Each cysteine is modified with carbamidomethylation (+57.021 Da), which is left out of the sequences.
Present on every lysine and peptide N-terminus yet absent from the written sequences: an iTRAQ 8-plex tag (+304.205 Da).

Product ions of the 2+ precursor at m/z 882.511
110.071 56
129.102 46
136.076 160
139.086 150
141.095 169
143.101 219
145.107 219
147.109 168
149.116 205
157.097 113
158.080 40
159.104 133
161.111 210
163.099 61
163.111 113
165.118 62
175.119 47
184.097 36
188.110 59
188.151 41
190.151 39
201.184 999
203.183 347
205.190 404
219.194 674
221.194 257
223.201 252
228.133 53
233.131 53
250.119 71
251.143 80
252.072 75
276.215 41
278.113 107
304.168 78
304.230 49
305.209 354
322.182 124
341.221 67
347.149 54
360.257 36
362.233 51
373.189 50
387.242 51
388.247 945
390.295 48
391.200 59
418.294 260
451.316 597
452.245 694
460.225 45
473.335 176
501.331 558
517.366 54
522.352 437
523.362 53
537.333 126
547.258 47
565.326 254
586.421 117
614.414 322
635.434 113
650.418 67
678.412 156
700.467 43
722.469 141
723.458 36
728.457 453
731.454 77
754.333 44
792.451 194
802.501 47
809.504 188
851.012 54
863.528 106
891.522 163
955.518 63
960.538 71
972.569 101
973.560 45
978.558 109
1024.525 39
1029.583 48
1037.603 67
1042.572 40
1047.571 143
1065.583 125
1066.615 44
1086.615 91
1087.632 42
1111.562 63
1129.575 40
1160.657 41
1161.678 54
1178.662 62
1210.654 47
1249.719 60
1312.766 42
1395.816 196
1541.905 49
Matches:
* M(ox)LLNYSSIAK | 0.99
Molecular formula: C65[13C]14H134N18[15N]2O22S
Share of listed intensity explained: 37%
Cleavages seen: 9 of 9
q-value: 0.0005
Protein: NADH dehydrogenase subunit 9-ribosomal protein S14 fusion protein (nad9-rps14, A0A6G7IVZ7)
Protein positions: 1-10
Fragment ions:
mz,ion
451.316,y1
522.352,y2
635.434,y3
722.469,y4
809.504,y5
972.569,y6
1086.615,y7
1312.766,y9
452.245,b1
565.326,b2
678.412,b3
792.451,b4
955.518,b5
1129.575,b7
501.331,b2-CH4SO
614.414,b3-CH4SO
728.457,b4-CH4SO
891.522,b5-CH4SO
1024.525,b6-H2O
1065.583,b7-CH4SO
1111.562,b7-H2O
1178.662,b8-CH4SO
537.333,a2
650.418,a3
136.076,immonium Y
305.209,cleaved tag

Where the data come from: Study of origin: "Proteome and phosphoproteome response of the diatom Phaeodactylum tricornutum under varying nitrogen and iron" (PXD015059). The sample derives from Phaeodactylum tricornutum. Experimental condition: material: cells. Digest: trypsin. Recorded on LTQ Orbitrap Velos.